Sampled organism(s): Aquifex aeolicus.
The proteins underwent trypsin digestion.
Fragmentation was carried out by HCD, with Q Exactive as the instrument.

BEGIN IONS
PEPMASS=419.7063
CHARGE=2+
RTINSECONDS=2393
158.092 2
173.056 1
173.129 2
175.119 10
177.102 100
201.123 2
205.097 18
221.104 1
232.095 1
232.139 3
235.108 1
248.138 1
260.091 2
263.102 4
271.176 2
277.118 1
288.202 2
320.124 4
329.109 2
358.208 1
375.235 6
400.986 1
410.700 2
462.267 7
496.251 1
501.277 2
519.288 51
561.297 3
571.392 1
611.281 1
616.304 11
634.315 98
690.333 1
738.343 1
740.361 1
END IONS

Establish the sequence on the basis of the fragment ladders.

Precursor at m/z 419.7063 and 2+, hence neutral mass 837.398 Da.

y ions: C-terminus first, starting mass water plus a proton (19.018):
y1 175.119: +156.101 = R
y2 288.202: +113.083 = L/I
y3 375.235: +87.033 = S
y4 462.267: +87.032 = S
y5 519.288: +57.021 = G
y6 634.315: +115.027 = D
From the end of the y ladder to the whole peptide (MH+): 204.09 = a gap that could be F + G

The b-ion series, read from the N-terminus, with a start of 1.007 (one proton):
b2 205.097: +204.090 = a gap that could be F + G
b3 320.124: +115.027 = D

That gives {204.090}DGSSLR; these steps do not settle the rest. L = Leu or Ile.

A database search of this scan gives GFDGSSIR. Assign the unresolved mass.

204.090 Da is GF, whose residues add up to 204.090.
Peptide mass: 837.398 Da (calculated).

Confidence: 99%
Ion assignments: 175.119 [y1], 288.202 [y2], 375.235 [y3], 462.267 [y4], 519.288 [y5], 634.315 [y6], 205.097 [b2], 320.124 [b3], 158.092 [y1-NH3], 271.176 [y2-NH3], 358.208 [y3-NH3], 501.277 [y5-H2O], 616.304 [y6-H2O], 177.102 [a2], 410.700 [prec-H2O++], 173.056 [DG internal], 173.129 [SI-CO internal], 201.123 [SI internal], 232.095 [GSS internal], 235.108 [FD-CO internal], 263.102 [FD internal]